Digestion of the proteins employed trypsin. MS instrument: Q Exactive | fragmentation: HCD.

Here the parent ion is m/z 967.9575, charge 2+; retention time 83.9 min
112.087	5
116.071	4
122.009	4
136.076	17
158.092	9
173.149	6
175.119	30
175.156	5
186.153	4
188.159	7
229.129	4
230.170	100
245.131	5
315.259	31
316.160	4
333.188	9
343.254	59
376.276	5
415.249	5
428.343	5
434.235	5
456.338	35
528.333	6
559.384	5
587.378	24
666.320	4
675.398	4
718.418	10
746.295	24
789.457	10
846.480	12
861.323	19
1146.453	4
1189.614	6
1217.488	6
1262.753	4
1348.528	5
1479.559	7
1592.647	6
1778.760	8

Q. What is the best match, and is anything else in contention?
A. [TMT6plex]-LLMMAGIDDC[Methylthio]YTSAR
Est. probability: 99%

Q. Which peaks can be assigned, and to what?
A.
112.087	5 [immonium R-NH3]
116.071	4 [?]
122.009	4 [?]
136.076	17 [immonium Y]
158.092	9 [y1-NH3]
173.149	6 [?]
175.119	30 [y1]
175.156	5 [?]
186.153	4 [?]
188.159	7 [?]
229.129	4 [y2-NH3]
230.170	100 [tag ion]
245.131	5 [int LM]
315.259	31 [a1]
316.160	4 [y3-NH3]
333.188	9 [y3]
343.254	59 [b1]
376.276	5 [?]
415.249	5 [?]
428.343	5 [a2]
434.235	5 [y4]
456.338	35 [b2]
528.333	6 [?]
559.384	5 [a3]
587.378	24 [b3]
666.320	4 [?]
675.398	4 [?]
718.418	10 [b4]
746.295	24 [y6]
789.457	10 [b5]
846.480	12 [b6]
861.323	19 [y7]
1146.453	4 [y10]
1189.614	6 [b9]
1217.488	6 [y11]
1262.753	4 [?]
1348.528	5 [y12]
1479.559	7 [y13]
1592.647	6 [y14]
1778.760	8 [?]

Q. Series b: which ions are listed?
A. b1, b2, b3, b4, b5, b6 and b9.

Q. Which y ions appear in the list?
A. y1, y3, y4, y6, y7, y10, y11, y12, y13 and y14.

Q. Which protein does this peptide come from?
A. Small ribosomal subunit protein uS5 (A0ABF7PQ96), residues 213 to 227; the same sequence is also encoded elsewhere (other genes: 1).